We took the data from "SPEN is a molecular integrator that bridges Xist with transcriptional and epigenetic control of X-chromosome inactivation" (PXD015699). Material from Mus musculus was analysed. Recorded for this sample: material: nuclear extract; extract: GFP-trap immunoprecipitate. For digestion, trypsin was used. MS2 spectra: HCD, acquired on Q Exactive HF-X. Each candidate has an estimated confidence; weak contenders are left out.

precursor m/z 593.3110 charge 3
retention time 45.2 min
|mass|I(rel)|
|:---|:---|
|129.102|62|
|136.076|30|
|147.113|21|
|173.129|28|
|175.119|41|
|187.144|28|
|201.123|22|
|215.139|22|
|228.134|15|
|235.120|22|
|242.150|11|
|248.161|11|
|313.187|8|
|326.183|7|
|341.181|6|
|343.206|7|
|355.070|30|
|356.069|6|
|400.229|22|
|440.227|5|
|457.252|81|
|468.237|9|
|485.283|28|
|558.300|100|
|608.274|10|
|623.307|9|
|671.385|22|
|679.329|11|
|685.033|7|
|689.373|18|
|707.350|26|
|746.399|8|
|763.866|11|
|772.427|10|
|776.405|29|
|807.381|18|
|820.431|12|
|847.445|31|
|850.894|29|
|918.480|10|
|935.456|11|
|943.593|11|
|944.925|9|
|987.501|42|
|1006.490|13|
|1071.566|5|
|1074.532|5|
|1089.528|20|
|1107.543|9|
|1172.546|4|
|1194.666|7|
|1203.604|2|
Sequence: INNEHVIDATLTGGPAR, probability 0.99
Elemental formula: C75H124N24O26 | Precursor mass error: -0.4 ppm | Explained intensity: 47% | Backbone bonds with an ion: 12 of 16 | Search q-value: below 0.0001 | Protein: Histone-lysine N-methyltransferase 2D (Kmt2d, Q6PDK2) | Residues: 5506-5522 | Measured neutral mass: 1776.911 Da
Fragment matches:
- 175.12: y1
- 187.14: TL-CO internal
- 215.14: TL internal
- 228.13: b2
- 326.18: y3-NH3
- 343.21: y3
- 400.23: y4
- 440.23: y5-NH3
- 457.25: y5
- 468.24: b8^2
- 558.30: y6
- 608.27: b5
- 671.39: y7
- 707.35: b6
- 772.43: y8
- 820.43: b7
- 935.46: b8
- 1006.49: b9
- 1071.57: y11
- 1089.53: b10-H2O
- 1107.54: b10
- 1203.60: b11-NH3